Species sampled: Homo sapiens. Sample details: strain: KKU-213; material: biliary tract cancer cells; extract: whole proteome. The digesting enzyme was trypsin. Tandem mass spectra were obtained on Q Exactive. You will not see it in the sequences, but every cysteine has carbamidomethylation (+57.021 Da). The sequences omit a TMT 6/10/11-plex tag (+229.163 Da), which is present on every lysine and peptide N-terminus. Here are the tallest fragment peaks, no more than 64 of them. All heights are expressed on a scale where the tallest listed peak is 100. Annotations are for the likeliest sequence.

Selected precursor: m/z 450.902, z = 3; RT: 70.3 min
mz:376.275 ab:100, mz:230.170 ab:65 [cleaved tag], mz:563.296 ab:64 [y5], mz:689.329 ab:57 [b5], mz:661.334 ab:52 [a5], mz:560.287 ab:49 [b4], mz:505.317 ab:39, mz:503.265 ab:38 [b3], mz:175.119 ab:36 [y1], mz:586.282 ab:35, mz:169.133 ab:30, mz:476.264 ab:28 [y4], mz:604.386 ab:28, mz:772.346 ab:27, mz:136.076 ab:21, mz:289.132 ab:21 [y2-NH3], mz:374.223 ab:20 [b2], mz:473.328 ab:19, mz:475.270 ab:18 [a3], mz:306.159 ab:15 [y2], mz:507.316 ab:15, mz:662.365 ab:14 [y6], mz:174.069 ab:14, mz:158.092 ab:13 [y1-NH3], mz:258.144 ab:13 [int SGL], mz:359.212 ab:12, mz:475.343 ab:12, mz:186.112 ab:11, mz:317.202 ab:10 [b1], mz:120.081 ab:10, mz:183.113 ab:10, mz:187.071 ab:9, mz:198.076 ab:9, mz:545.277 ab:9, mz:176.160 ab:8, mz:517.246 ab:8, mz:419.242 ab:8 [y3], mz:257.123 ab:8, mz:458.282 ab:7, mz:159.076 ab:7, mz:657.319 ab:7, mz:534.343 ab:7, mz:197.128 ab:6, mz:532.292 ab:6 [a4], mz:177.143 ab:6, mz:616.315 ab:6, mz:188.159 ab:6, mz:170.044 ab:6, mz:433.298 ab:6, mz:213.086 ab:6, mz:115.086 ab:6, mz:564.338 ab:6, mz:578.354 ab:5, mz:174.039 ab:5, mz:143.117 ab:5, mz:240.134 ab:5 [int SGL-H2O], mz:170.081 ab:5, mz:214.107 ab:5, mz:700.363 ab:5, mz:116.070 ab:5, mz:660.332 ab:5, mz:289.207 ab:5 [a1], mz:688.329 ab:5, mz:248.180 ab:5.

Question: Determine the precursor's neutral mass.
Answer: 1349.684 Da. Working: subtract the proton mass 1.00728 from the m/z, then multiply by 3.

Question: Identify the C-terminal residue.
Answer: Arginine [R].

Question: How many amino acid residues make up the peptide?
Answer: It contains 11 residues.

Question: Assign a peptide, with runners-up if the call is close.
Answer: {"SGEGEVSGLMR": "99%"}

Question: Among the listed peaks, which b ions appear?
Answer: b1, b2, b3, b4 and b5.